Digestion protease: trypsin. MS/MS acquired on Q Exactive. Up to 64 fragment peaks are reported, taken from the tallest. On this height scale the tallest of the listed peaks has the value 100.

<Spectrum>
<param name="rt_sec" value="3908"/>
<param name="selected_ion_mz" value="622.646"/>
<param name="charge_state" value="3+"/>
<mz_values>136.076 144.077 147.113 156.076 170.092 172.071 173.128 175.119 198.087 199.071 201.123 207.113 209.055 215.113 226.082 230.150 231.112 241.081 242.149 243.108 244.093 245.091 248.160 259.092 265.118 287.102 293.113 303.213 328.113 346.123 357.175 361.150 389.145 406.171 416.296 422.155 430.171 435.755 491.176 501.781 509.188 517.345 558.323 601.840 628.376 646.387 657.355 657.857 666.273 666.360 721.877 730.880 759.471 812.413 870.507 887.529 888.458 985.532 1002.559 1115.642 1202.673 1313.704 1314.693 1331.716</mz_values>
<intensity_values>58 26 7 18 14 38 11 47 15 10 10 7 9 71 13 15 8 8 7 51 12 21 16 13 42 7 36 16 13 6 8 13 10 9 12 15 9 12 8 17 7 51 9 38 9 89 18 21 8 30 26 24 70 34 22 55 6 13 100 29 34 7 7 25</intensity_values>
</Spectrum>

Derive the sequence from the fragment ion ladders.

Precursor record: m/z 622.646 | charge 3+ | neutral mass 1864.916 Da.

y ions: C-terminus first, starting mass water plus a proton (19.018):
y1 175.119: +156.101 = R
y2 303.213: +128.094 = K
y3 416.296: +113.083 = L/I
y4 517.345: +101.049 = T
y5 646.387: +129.042 = E
y6 759.471: +113.084 = L/I
y7 887.529: +128.058 = Q
y8 1002.559: +115.030 = D
y9 1115.642: +113.083 = L/I
y10 1202.673: +87.031 = S
y11 1331.716: +129.043 = E
MH+ - last y ion: 534.21 = an unassigned stretch

b ladder (N-terminus first), start = proton (1.007):
b1 172.071: +171.064 = N with the terminal +57.02
b2 243.108: +71.037 = A
b3 406.171: +163.063 = Y

Given the precursor mass, the b ion at 406.171 and the y ion at 1331.716 break bonds that are 129.04 apart: E

Peptide matched to the spectrum: (+57.02)-NAYEESLDQLETLKR, computed mass 1864.917 Da. The ladders do not distinguish L from I.

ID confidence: probable
Fragment annotation: immonium Y = 136.076; a1 = 144.077; b1 = 172.071; int. SL-CO = 173.128; y1 = 175.119; int. SL = 201.123; a2 = 215.113; b2-NH3 = 226.082; int. EE-H2O = 241.081; int. QL = 242.149; b2 = 243.108; int. DQ = 244.093; int. EE = 259.092; int. YE-CO = 265.118; int. YE = 293.113; y2 = 303.213; int. EES-H2O = 328.113; int. EES = 346.123; int. LDQ = 357.175; b3-NH3 = 389.145; b3 = 406.171; y3 = 416.296; int. YEE = 422.155; y7-NH3++ = 435.755; y8++ = 501.781; int. YEES = 509.188; y4 = 517.345; y9++ = 558.323; y10++ = 601.840; y5-H2O = 628.376; y5 = 646.387; y11-H2O++ = 657.355; y11-H2O++ 13C = 657.857; y11++ = 666.360; y12-H2O++ = 721.877; y12++ = 730.880; y6 = 759.471; y13++ = 812.413; y7-NH3 = 870.507; y7 = 887.529; y8-NH3 = 985.532; y8 = 1002.559; y9 = 1115.642; y10 = 1202.673; y11-H2O = 1313.704; y11-NH3 = 1314.693; y11 = 1331.716